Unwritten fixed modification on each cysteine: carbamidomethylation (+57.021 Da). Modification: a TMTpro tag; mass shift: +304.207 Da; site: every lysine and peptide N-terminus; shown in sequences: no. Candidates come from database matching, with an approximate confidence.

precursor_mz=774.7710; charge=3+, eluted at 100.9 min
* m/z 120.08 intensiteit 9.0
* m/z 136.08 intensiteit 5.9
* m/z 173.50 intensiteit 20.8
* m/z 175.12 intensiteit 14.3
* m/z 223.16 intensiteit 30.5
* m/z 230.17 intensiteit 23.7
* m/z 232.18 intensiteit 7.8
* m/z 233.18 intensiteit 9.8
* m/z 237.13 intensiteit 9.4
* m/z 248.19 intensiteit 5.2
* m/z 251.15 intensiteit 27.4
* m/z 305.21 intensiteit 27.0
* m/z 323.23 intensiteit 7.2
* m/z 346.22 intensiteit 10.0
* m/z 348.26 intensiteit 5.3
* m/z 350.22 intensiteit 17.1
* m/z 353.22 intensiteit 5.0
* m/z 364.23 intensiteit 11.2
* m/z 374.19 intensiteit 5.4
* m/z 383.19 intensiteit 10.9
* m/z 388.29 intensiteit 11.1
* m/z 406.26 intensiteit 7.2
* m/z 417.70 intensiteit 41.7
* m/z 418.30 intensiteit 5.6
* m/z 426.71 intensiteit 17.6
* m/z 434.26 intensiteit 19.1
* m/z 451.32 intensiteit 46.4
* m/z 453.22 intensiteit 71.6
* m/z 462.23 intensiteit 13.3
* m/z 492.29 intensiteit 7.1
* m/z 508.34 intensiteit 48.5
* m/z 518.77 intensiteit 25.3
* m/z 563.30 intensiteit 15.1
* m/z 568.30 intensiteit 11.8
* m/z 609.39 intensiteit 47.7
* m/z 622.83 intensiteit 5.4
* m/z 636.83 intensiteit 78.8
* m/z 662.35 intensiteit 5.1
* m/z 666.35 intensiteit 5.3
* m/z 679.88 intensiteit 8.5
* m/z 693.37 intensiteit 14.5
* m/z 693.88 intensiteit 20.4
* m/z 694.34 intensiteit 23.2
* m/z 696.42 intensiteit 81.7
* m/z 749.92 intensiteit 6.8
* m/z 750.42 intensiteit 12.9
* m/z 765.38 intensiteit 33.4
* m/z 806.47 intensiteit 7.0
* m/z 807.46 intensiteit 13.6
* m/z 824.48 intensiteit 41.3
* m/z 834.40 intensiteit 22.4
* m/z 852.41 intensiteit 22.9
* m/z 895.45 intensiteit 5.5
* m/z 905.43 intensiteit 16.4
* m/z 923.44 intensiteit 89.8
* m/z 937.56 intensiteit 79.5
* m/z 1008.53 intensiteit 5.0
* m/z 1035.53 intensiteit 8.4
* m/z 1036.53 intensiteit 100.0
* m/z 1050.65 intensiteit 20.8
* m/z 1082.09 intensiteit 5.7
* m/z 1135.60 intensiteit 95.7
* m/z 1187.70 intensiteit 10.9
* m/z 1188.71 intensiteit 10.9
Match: EEMASALVHILQSTGK
Reliability: 99%
Other candidates: none found
Mods: only the fixed ones
Formula: C89[13C]14H174N22[15N]4O31S
Monoisotopic mass: 2321.2910 Da
Precursor error: +0.1 ppm
Matched intensity: 74%
Bond coverage: 15 of 15
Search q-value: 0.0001
Neutral mass: 2321.291 Da
Stretches of unproven order: none
What each peak is:
* m/z 120.08 intensiteit 9.0 ?
* m/z 136.08 intensiteit 5.9 ?
* m/z 173.50 intensiteit 20.8 ?
* m/z 175.12 intensiteit 14.3 ?
* m/z 223.16 intensiteit 30.5 int. HI-CO
* m/z 230.17 intensiteit 23.7 ?
* m/z 232.18 intensiteit 7.8 ?
* m/z 233.18 intensiteit 9.8 ?
* m/z 237.13 intensiteit 9.4 int. VH
* m/z 248.19 intensiteit 5.2 ?
* m/z 251.15 intensiteit 27.4 int. HI
* m/z 305.21 intensiteit 27.0 whole tag
* m/z 323.23 intensiteit 7.2 ?
* m/z 346.22 intensiteit 10.0 ?
* m/z 348.26 intensiteit 5.3 ?
* m/z 350.22 intensiteit 17.1 int. LVH
* m/z 353.22 intensiteit 5.0 ?
* m/z 364.23 intensiteit 11.2 int. HIL
* m/z 374.19 intensiteit 5.4 ?
* m/z 383.19 intensiteit 10.9 ?
* m/z 388.29 intensiteit 11.1 ?
* m/z 406.26 intensiteit 7.2 a1
* m/z 417.70 intensiteit 41.7 ?
* m/z 418.30 intensiteit 5.6 ?
* m/z 426.71 intensiteit 17.6 ?
* m/z 434.26 intensiteit 19.1 b1
* m/z 451.32 intensiteit 46.4 y1
* m/z 453.22 intensiteit 71.6 ?
* m/z 462.23 intensiteit 13.3 ?
* m/z 492.29 intensiteit 7.1 int. HILQ
* m/z 508.34 intensiteit 48.5 y2
* m/z 518.77 intensiteit 25.3 ?
* m/z 563.30 intensiteit 15.1 b2
* m/z 568.30 intensiteit 11.8 ?
* m/z 609.39 intensiteit 47.7 y3
* m/z 622.83 intensiteit 5.4 ?
* m/z 636.83 intensiteit 78.8 b9++
* m/z 662.35 intensiteit 5.1 ?
* m/z 666.35 intensiteit 5.3 a3
* m/z 679.88 intensiteit 8.5 ?
* m/z 693.37 intensiteit 14.5 b10++
* m/z 693.88 intensiteit 20.4 b10++ isotope
* m/z 694.34 intensiteit 23.2 b3
* m/z 696.42 intensiteit 81.7 y4
* m/z 749.92 intensiteit 6.8 b11++
* m/z 750.42 intensiteit 12.9 ?
* m/z 765.38 intensiteit 33.4 b4
* m/z 806.47 intensiteit 7.0 y5-H2O
* m/z 807.46 intensiteit 13.6 y5-NH3
* m/z 824.48 intensiteit 41.3 y5
* m/z 834.40 intensiteit 22.4 b5-H2O
* m/z 852.41 intensiteit 22.9 b5
* m/z 895.45 intensiteit 5.5 a6
* m/z 905.43 intensiteit 16.4 b6-H2O
* m/z 923.44 intensiteit 89.8 b6
* m/z 937.56 intensiteit 79.5 y6
* m/z 1008.53 intensiteit 5.0 a7
* m/z 1035.53 intensiteit 8.4 ?
* m/z 1036.53 intensiteit 100.0 b7
* m/z 1050.65 intensiteit 20.8 y7
* m/z 1082.09 intensiteit 5.7 ?
* m/z 1135.60 intensiteit 95.7 b8
* m/z 1187.70 intensiteit 10.9 y8
* m/z 1188.71 intensiteit 10.9 y8 isotope

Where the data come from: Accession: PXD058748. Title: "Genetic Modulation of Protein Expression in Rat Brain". The biological material was derived from Rattus norvegicus. Conditions of this sample: material: whole brain. The protein sample was treated with trypsin for digestion. Spectra from Orbitrap Fusion, fragmentation method HCD.